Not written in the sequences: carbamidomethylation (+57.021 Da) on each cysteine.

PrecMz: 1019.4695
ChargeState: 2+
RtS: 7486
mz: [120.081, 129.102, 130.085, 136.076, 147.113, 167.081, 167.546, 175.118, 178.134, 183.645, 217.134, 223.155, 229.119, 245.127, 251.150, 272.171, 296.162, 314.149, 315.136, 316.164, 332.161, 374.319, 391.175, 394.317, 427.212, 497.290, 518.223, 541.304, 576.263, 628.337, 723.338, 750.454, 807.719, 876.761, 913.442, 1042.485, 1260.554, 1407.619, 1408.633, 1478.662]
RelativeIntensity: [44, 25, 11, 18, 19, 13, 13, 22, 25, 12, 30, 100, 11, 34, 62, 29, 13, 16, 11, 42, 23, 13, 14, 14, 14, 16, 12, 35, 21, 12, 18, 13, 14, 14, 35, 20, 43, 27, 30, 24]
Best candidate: IDSPFAFSMEGNNSPTAPR (0.99)
Chemical formula: C88H132N24O30S
Mass error: -0.9 ppm
Matched intensity: 43%
Backbone bonds with an ion: 10 of 18
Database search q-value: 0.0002
Protein's organism: Proteus mirabilis
Neutral mass: 2036.924 Da
Fragment assignments:
- 175.118: y1
- 272.171: y2
- 541.304: y5
- 628.337: y6
- 913.442: y9
- 1042.485: y10
- 1260.554: y12
- 1407.619: y13
- 1478.662: y14
- 229.119: b2
- 314.149: int. SPF-H2O
- 316.164: int. PFA
- 332.161: int. SPF
- 120.081: immonium F
- 1408.633: y13 iso1

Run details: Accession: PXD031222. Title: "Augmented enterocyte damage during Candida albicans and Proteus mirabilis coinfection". Organisms in this study: Candida albicans and Proteus mirabilis HI4320. Recorded for this sample: strain: HI4320; medium: KBM cell culture medium; treatment: none (unconditioned medium); time: 5 h. Protein cleavage by trypsin. Which instrument? Q Exactive HF.